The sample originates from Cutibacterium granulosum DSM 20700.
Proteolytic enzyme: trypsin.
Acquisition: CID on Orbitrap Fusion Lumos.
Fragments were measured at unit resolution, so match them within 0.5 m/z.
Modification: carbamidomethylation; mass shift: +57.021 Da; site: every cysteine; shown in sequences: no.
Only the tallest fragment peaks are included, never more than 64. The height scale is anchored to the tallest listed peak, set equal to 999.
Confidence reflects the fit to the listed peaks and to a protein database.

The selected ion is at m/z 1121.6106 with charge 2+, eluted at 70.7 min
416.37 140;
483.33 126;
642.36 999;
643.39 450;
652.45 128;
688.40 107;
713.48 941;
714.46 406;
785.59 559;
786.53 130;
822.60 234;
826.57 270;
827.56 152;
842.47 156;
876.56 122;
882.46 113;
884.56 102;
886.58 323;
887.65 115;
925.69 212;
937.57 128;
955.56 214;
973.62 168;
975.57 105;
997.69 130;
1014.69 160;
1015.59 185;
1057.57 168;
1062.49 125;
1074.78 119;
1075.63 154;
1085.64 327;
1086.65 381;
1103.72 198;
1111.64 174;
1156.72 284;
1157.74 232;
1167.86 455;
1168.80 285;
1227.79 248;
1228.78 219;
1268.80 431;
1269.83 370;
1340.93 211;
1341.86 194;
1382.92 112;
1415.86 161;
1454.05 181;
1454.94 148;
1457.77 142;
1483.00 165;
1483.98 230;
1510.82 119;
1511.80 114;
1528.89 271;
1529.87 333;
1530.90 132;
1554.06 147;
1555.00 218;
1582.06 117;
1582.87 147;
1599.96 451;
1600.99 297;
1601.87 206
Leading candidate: AM[Oxidation]LQDIATLTGGQVIAPEVGLK with an M+1 precursor (prob. 90%)
Formula: C98H169N25O32S
Calculated monoisotopic mass: 2240.2086 Da
Backbone bonds with an ion: 10 of 21
Neutral mass: 2241.207 Da (M+1 peak)
Order taken from the database: M2-I6, T8-L9, G11-Q13, P17-E18, V19-K22
Fragment matches:
642.36 → y6
713.48 → y7
1167.86 → y12
1599.96 → b16
643.39 → y6 isotope
1268.80 → y13
714.46 → y7 isotope
1269.83 → y13 isotope
1085.64 → y21^2
1600.99 → b16 isotope
1168.80 → y12 isotope
1528.89 → b15
826.57 → y8
955.56 → b9-H2O
925.69 → y9
973.62 → b9
1057.57 → b10-NH3
1483.00 → y15
1415.86 → b14
842.47 → b8-H2O
827.56 → y8 isotope
1554.06 → y16
1582.87 → b16-NH3
416.37 → y4
1510.82 → b15-H2O
688.40 → b6